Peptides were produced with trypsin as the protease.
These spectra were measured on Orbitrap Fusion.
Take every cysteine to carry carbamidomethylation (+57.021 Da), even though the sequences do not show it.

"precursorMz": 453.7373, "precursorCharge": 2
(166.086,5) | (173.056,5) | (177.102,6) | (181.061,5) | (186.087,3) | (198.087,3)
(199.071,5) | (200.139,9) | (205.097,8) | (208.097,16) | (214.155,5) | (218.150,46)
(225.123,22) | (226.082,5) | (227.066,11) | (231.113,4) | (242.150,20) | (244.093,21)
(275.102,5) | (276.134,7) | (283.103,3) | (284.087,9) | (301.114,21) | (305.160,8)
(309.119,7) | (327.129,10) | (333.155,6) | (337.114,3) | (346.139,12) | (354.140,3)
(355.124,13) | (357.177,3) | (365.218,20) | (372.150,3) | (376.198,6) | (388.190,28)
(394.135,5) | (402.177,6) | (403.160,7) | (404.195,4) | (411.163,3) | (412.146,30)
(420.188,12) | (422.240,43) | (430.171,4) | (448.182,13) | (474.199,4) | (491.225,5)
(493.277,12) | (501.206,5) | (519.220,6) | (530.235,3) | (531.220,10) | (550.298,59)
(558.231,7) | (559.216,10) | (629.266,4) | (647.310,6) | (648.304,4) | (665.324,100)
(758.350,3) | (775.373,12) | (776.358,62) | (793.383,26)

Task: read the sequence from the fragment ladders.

A precursor at m/z 453.7373 with charge 2+ means a neutral mass of 905.460 Da.

Series: y; read from: C-terminus; start: water plus a proton (19.018):
y2 218.150: +199.132 = possibly A + K (order not shown)
y3 365.218: +147.068 = F
y4 422.240: +57.022 = G
y5 493.277: +71.037 = A
y6 550.298: +57.021 = G
y7 665.324: +115.026 = D
y8 793.383: +128.059 = Q
Whole peptide (MH+) minus the last y ion: 113.08 = L/I

b ladder from the N-terminus, baseline proton = 1.007:
b2 242.150: +241.143 = possibly L/I + Q (order not shown)
b3 357.177: +115.027 = D

That gives LQDGAGF(199.132 Da); these steps do not settle the rest. L = Leu or Ile.

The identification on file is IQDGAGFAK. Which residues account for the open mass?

- AK: calculated 199.132, observed 199.132
The peptide's calculated mass is 905.461 Da.

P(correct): 0.99
Peak assignments: 173.056 DG internal, 177.102 GF-CO internal, 186.087 GAG internal, 200.139 y2-H2O+, 205.097 GF internal, 214.155 a2+, 218.150 y2+, 225.123 b2-NH3+, 242.150 b2+, 244.093 QD internal, 276.134 AGF internal, 301.114 QDG internal, 333.155 GAGF internal, 357.177 b3+, 365.218 y3+, 372.150 QDGA internal, 388.190 y8-H2O++, 422.240 y4+, 493.277 y5+, 550.298 y6+, 647.310 y7-H2O+, 648.304 y7-NH3+, 665.324 y7+, 775.373 y8-H2O+, 776.358 y8-NH3+, 793.383 y8+